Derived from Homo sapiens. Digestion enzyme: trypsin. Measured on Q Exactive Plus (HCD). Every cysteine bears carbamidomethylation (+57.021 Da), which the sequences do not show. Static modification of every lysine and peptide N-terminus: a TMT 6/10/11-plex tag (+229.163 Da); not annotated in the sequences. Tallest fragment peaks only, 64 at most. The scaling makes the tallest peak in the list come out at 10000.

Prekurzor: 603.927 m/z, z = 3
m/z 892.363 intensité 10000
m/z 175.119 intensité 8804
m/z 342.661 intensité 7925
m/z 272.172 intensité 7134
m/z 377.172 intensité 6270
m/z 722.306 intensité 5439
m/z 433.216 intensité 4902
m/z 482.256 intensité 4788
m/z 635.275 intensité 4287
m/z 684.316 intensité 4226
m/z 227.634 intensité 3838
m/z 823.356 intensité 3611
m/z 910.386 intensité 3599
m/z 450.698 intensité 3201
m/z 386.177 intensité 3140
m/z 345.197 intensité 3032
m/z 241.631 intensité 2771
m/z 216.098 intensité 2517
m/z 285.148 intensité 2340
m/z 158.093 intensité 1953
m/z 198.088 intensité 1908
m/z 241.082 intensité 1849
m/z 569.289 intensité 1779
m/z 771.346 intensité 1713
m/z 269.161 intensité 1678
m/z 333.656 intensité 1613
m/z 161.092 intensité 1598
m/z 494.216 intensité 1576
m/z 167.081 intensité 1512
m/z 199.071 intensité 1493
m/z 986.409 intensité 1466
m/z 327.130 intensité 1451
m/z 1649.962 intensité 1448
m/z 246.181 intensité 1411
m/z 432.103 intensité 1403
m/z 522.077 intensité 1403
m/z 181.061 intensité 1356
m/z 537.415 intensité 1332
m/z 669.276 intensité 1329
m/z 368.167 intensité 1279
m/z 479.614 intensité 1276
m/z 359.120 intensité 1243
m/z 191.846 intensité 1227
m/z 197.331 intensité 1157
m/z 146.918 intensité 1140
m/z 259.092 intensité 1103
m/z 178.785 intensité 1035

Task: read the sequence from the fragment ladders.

The precursor ion (m/z 603.927, charge 3+) has a neutral mass of 1808.759 Da.

The y series goes from the C-terminus, and its starting value is water plus a proton (19.018):
y1 175.119: +156.101 = R
y ion 433.216: +258.097 = tentatively E + E
y ion 635.275: +202.059 = a mass that would fit A + M, or D + S
y ion 722.306: +87.031 = S
y ion 823.356: +101.050 = T
y ion 910.386: +87.030 = S
Step from the final y ion to the whole peptide (MH+): 899.38 = residues left unassigned

The b series is read from the N-terminus and starts from a proton (1.007):
b1 345.197: +344.190 = D with the terminal +229.16
b2 482.256: +137.059 = H
b3 569.289: +87.033 = S
b4 684.316: +115.027 = D
b5 771.346: +87.030 = S

Joining the ladders at b 771.346 and y 910.386: 129.04 = E

Putting the steps together: DHSDSESTS[202.059][258.097]R. This is not a full sequence.

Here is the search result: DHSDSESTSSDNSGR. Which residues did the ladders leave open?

- SD: calculated 202.059, observed 202.059
- NSG: calculated 258.096, observed 258.097
Total: 1808.761 Da calculated, 1808.759 Da from the precursor.

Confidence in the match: 99%
Peak assignments:
m/z 158.09: y1-NH3
m/z 175.12: y1
m/z 241.63: b2++
m/z 285.15: b3++
m/z 333.66: b4-H2O++
m/z 342.66: b4++
m/z 345.20: b1
m/z 377.17: b5-H2O++
m/z 386.18: b5++
m/z 433.22: y4
m/z 450.70: b6++
m/z 482.26: b2
m/z 494.22: b7++
m/z 569.29: b3
m/z 635.28: y6
m/z 684.32: b4
m/z 722.31: y7
m/z 771.35: b5
m/z 823.36: y8
m/z 910.39: y9